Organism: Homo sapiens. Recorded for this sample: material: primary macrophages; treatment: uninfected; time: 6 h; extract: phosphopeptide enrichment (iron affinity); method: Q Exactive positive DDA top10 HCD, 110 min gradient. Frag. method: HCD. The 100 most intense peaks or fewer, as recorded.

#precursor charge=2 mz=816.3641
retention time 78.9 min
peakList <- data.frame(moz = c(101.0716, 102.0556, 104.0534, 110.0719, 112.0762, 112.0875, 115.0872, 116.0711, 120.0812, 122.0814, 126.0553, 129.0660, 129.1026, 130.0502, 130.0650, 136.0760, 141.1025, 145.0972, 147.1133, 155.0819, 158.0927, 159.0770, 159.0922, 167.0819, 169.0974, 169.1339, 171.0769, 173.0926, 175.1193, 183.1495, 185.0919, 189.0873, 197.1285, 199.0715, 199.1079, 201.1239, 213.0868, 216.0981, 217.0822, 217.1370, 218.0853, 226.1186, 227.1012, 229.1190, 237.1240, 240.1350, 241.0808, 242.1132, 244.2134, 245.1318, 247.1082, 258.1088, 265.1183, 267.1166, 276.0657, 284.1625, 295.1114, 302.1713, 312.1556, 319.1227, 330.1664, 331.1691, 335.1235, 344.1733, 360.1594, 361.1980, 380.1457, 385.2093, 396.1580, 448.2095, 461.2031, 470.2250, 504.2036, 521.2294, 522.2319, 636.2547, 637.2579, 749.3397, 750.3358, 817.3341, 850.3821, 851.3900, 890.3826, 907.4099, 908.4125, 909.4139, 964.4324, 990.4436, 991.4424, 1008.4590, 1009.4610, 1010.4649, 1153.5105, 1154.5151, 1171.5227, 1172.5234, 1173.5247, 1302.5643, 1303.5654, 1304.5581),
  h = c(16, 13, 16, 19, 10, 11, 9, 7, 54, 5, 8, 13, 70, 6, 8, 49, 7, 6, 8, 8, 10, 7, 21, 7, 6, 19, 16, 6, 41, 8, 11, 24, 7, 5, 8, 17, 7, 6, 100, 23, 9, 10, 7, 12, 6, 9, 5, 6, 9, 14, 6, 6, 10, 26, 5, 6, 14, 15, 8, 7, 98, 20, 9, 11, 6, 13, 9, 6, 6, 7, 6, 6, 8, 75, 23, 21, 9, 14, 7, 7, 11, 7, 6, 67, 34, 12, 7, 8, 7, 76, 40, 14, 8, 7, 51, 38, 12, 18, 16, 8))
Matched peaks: 175.1193 y1 +R, 361.1980 y2 +W, 521.2294 y3 +C(cam), 636.2547 y4 +D, 749.3397 y5 +L, 850.3821 y6 +T, 907.4099 y7 +G, 1008.4590 y8 +T, 1171.5227 y9 +Y, 1302.5643 y10 +M, 217.0822 b2 +TD, 330.1664 b3 +I, 461.2031 b4 +M, 158.0927 y1-NH3, 344.1733 y2-NH3, 504.2036 y3-NH3, 890.3826 y7-NH3, 990.4436 y8-H2O, 1153.5105 y9-H2O, 199.0715 b2-H2O, 312.1556 b3-H2O, 189.0873 a2, 302.1713 a3, 159.0770 TG internal, 201.1239 DI-CO internal, 217.1370 IM-CO internal, 229.1190 DI internal, 237.1240 YT-CO internal, 245.1318 IM internal, 247.1082 YT-H2O internal, 265.1183 YT internal, 267.1166 MY-CO internal, 276.0657 DC(cam) internal, 295.1114 MY internal, 360.1594 DIM internal, 396.1580 MYT internal, 104.0534 imm M, 112.0875 imm R-NH3, 136.0760 imm Y, 159.0922 imm W, 218.0853 b2 isotope, 331.1691 b3 isotope, 522.2319 y3 isotope, 637.2579 y4 isotope, 851.3900 y6 isotope, 908.4125 y7 isotope, 909.4139 y7 2nd isotope, 991.4424 y8-H2O isotope, 1009.4610 y8 isotope, 1010.4649 y8 2nd isotope, 1154.5151 y9-H2O isotope, 1172.5234 y9 isotope, 1173.5247 y9 2nd isotope, 1303.5654 y10 isotope, 1304.5581 y10 2nd isotope
Plausible peptides:
* TDIMYTGTLDC(cam)WR - 0.99
Modified residues: carbamidomethylation on C11
Elemental formula: C70H106N18O23S2
Mass error: +1.0 ppm
Share of listed intensity explained: 71%
Bond coverage: 11 of 12
Precursor neutral mass: 1630.714 Da
Order not fixed by the main ion series: T1-D2